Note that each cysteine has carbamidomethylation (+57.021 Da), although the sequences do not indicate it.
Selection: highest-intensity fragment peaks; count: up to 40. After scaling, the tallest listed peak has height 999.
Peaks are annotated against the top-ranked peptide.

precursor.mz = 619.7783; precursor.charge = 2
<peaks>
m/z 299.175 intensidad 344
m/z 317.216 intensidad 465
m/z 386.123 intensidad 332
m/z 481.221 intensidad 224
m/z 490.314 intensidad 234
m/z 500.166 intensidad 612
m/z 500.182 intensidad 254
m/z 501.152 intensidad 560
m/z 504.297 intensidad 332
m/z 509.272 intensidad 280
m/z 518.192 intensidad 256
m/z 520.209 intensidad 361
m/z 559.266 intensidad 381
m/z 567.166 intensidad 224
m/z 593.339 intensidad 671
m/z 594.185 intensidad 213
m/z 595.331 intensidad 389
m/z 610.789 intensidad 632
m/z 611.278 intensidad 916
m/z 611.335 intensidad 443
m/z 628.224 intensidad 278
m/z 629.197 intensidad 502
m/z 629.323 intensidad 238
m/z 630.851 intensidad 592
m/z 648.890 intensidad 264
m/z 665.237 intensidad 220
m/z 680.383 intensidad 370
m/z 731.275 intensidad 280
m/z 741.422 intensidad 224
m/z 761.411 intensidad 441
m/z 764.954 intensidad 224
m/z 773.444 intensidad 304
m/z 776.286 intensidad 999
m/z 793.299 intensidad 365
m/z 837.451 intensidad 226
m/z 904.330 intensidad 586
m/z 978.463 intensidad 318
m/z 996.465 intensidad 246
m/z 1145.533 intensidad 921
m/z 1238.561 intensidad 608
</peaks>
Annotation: 317.216 -> y3, 593.339 -> y5, 996.465 -> y8, 793.299 -> b6, 628.224 -> b5-18, 629.197 -> b5-17, 904.330 -> b7-18
Putative peptide: QNCDQFEKLG
Conf.: likely, 65%
Could also be: anything else (long shot, 35%)
Observed mass: 1237.542 Da

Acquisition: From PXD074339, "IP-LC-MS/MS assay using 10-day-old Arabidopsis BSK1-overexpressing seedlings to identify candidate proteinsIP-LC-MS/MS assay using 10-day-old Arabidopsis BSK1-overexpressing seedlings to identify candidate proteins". Taxonomy: Arabidopsis thaliana. Experimental condition: material: seedlings; time: 10 days; extract: anti-GFP immunoprecipitation. Digestion of the proteins employed trypsin. Instrument used: timsTOF Pro. Fragmentation used: CID.